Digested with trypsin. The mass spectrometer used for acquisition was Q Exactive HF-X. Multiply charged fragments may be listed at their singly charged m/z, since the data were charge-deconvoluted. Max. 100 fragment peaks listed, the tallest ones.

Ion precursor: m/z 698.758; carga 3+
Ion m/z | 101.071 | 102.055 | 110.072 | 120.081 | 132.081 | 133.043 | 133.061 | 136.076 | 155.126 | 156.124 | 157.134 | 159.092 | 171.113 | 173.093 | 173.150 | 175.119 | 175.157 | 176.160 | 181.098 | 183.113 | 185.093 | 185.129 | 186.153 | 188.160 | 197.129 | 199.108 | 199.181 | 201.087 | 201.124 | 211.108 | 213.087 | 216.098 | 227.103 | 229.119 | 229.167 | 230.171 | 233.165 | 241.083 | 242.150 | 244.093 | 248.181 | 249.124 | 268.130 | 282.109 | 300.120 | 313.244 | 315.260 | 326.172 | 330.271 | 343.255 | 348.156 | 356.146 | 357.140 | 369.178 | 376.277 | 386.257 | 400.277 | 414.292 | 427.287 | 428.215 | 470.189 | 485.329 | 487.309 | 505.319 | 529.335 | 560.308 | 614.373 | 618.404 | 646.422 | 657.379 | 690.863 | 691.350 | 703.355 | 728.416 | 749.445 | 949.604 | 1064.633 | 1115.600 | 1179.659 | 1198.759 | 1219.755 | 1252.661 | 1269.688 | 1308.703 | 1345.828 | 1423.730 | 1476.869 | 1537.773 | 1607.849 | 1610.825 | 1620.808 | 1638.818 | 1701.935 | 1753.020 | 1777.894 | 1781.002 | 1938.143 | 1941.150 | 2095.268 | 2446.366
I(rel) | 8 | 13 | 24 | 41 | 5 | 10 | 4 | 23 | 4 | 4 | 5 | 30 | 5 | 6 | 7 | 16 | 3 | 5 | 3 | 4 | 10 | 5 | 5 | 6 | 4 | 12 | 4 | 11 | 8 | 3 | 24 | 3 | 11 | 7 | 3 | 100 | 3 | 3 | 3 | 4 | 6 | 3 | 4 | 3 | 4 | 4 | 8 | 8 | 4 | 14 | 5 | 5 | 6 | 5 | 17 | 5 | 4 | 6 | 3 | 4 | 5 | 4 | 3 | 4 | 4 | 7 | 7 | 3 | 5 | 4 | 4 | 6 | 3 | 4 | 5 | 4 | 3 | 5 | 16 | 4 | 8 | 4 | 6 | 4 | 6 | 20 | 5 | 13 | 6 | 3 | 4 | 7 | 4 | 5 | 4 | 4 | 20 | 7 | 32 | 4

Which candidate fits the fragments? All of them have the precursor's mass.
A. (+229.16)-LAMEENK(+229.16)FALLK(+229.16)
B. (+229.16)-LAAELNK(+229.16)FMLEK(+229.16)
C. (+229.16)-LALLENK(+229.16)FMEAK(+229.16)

Candidate B. Per candidate, the matched b and y ions number 4 for A, 11 for B and 3 for C.

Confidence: very high
Marked peaks: tag ion 230.17, immonium F 120.08, y1 376.28, b1 343.26, immonium E 102.06, a1 315.26, b4 614.37, b2 414.29, b8 1345.83, b9 1476.87, y4 749.45, y2 505.32, b3 485.33, b7 1198.76, y3 618.40, y2-H2O 487.31